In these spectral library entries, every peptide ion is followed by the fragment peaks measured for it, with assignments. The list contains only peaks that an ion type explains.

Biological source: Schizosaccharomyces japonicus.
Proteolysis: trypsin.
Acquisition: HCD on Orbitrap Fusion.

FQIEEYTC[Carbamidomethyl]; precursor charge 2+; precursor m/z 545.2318
101.071 3 immonium Q
120.081 20 immonium F
133.043 11 immonium C(cam)
136.075 12 immonium Y
179.048 100 y1
243.134 5 int(IE)
262.085 8 y2-H2O
265.119 6 int(YT)
276.134 39 b2
280.096 48 y2
372.177 14 int(IEE)
389.220 10 b3
404.149 6 int(EEY-H2O)
422.156 5 int(EEY)
425.151 13 y3-H2O
443.162 5 y3
518.264 10 b4
554.191 5 y4-H2O
630.282 5 b5-NH3
647.308 10 b5
683.241 6 y5-H2O
796.322 11 y6-H2O
810.358 5 b6
Assignment confidence: near certain

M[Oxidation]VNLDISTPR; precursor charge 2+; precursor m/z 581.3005
183.111 2 b2-CH4SO
200.138 2 int(NL-CO)
219.115 43 a2
228.132 3 int(NL)
247.109 17 b2
255.144 2 y2-NH3
272.171 7 y2
297.155 4 b3-CH4SO
361.152 16 b3
373.218 5 y3
460.249 21 y4
474.237 6 b4
549.299 10 prec-CH4SO^2
572.788 6 prec-NH3^2
573.333 33 y5
589.263 6 b5
688.361 50 y6
801.445 35 y7
898.465 8 y8-NH3
915.488 100 y8
1014.555 10 y9
Assignment confidence: near certain

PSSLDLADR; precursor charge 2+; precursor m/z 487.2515
157.097 12 a2
167.081 4 b2-H2O
175.119 9 y1
185.092 14 b2
254.114 10 b3-H2O
272.122 5 b3
361.181 6 y3
474.268 27 y4
500.237 7 b5
589.295 33 y5
702.381 22 y6
789.411 73 y7
858.439 7 y8-H2O
876.443 100 y8
Assignment confidence: near certain

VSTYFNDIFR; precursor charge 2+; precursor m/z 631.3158
270.144 10 b3-H2O
322.186 13 y2
664.339 49 y5
811.410 100 y6
974.475 48 y7
1075.519 26 y8
1162.559 14 y9
Assignment confidence: near certain

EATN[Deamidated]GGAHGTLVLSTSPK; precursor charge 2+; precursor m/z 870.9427
244.164 16 y2
331.196 9 y3
519.274 8 y5
632.360 5 y6
662.863 18 y14^2
663.363 26 y14^2 iso1
722.261 6 b8-NH3
731.431 5 y7
739.302 15 b8
770.900 13 y16^2
771.398 21 y16^2 iso1
796.313 4 b9
861.931 38 prec-H2O^2
862.432 100 prec-NH3^2
1002.574 20 y10
1109.513 7 b12
1139.639 8 y11
Assignment confidence: very likely

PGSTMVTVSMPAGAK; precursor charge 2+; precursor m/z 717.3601
129.103 6 y1-H2O
155.083 11 b2
443.261 27 y5
456.194 9 b5-H2O
474.202 11 b5
573.274 16 b6
574.301 9 y6
656.307 17 b7-H2O
661.336 31 y7
708.359 23 prec-H2O^2
760.408 25 y8
861.452 100 y9
960.522 61 y10
1091.555 46 y11
1192.620 11 y12
Assignment confidence: near certain